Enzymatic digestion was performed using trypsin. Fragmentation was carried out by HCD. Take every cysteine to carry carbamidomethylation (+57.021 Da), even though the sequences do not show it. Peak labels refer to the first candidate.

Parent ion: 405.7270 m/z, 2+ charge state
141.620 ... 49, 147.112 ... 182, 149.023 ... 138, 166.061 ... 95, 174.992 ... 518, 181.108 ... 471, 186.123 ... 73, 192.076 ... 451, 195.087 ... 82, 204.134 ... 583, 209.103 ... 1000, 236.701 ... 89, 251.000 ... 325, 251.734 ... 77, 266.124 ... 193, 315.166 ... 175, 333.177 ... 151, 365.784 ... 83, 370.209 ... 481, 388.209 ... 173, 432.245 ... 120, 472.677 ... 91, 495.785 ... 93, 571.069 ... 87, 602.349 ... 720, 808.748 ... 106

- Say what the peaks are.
  - 147.112: y1 +K
- 204.134: y2 +G
- 333.177: y3 +E
- 432.245: y4 +V
- 602.349: y6 +GI
- 370.209: y7^2+ +H
- 209.103: b2 +AH
- 266.124: b3 +G
- 186.123: y2-H2O
- 315.166: y3-H2O
- 181.108: a2
- 195.087: int(HG)

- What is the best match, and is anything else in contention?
  AHGIVEGK
Certainty: 0.99

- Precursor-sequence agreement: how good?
  Error -0.1 ppm vs. calculated m/z 405.7271.

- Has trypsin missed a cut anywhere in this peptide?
  None.

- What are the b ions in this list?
  b2 and b3.

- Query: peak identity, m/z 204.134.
  At m/z 204.134 the ion is y2, which denotes the last 2 residues (GK), charge 1+.